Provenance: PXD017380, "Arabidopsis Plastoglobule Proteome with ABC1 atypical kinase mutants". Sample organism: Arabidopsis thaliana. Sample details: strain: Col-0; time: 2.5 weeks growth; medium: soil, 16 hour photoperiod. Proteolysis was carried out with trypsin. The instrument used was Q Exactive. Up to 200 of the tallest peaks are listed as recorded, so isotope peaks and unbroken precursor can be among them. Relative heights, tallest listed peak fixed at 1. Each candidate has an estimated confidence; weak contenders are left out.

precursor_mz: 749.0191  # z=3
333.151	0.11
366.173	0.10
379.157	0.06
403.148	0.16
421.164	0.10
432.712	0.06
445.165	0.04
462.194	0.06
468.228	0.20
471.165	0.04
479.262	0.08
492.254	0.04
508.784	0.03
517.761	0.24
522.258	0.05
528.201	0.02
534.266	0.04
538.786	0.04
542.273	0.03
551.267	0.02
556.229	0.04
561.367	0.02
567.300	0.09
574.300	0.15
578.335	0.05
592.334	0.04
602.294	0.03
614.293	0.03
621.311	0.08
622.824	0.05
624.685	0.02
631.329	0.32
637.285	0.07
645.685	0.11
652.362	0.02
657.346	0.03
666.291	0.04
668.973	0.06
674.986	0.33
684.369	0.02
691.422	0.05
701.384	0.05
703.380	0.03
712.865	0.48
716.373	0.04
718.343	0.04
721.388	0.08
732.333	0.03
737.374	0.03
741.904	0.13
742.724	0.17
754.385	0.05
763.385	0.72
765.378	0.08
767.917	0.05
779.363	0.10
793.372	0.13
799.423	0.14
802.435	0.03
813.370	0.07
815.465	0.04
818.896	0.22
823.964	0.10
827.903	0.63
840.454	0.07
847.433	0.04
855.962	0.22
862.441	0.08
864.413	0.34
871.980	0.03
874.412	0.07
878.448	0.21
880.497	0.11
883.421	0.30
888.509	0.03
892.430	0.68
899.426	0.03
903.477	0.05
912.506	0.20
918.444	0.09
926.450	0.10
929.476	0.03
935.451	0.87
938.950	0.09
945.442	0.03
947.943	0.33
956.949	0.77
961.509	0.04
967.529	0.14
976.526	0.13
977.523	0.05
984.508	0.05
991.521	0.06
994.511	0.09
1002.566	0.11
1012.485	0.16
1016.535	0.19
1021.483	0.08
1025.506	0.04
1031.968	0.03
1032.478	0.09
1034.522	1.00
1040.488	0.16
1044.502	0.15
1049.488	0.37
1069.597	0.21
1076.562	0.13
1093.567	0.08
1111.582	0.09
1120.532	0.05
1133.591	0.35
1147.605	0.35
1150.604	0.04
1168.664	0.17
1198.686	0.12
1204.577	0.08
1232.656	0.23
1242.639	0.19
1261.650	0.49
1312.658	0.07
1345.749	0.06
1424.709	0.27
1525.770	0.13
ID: FGQEEETYNIVAAH[Carbamidomethyl]GYFGR
Confidence in the match: leaning
Matched peaks:
1034.522 y9
935.451 y8
956.949 y16^2
763.385 y13^2
892.430 y15^2
827.903 y14^2
1261.650 y11
712.865 y12^2
1049.488 y18^2
1147.605 y10
864.413 y7
947.943 y16-18^2
631.329 y11^2
883.421 y15-18^2
1424.709 y12
517.761 y9^2
818.896 y14-18^2
468.228 y8^2
1040.488 y18-18^2
574.300 y10^2
793.372 y6
1525.770 y13
333.151 b3
462.194 b4
432.712 y7^2
754.385 y13-18^2
622.824 y11-17^2
445.165 b4-17
542.273 y4